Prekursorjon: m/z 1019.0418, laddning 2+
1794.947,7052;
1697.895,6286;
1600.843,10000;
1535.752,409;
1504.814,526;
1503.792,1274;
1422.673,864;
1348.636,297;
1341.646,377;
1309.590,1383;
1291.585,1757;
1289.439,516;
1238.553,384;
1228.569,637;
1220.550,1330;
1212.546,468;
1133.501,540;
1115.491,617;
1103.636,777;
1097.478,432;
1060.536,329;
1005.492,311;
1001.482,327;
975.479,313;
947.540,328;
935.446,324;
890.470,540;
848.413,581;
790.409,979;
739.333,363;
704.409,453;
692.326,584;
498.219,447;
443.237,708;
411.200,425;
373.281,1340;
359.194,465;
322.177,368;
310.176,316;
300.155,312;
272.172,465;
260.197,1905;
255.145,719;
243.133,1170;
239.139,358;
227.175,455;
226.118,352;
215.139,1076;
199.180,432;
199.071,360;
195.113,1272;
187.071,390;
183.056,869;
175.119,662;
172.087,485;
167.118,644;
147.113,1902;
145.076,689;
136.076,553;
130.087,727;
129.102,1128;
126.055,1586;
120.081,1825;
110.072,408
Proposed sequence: ELPPPPSTDGVSSESAILLK (90%)
PTMs: none
Theoretical neutral mass: 2036.0678 Da
Precursor error: +0.6 ppm
Bonds covered: 9 of 19
Precursor neutral mass: 2036.069 Da
What each peak is: {"129.102": "y1-H2O", "130.087": "y1-NH3", "147.113": "y1", "167.118": "internal PP-CO", "195.113": "internal PP", "199.180": "internal IL-CO", "215.139": "a2", "227.175": "internal IL", "243.133": "b2", "260.197": "y2", "322.177": "b3-H2O", "373.281": "y3", "498.219": "internal PPSTD", "947.540": "y9", "1103.636": "y11", "1503.792": "y15", "1600.843": "y16", "1697.895": "y17", "1794.947": "y18"}

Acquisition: Species in the dataset: Spodoptera frugiperda and Trichoplusia ni. Experimental condition: strain: Sf21; material: cells; extract: tryptic peptides, high pH reversed-phase prefractionated; method: MaxQuant Andromeda peak list, HCD FTMS. Digestion of the proteins employed trypsin. Charge deconvolution was applied to those fragments whose charge was readable.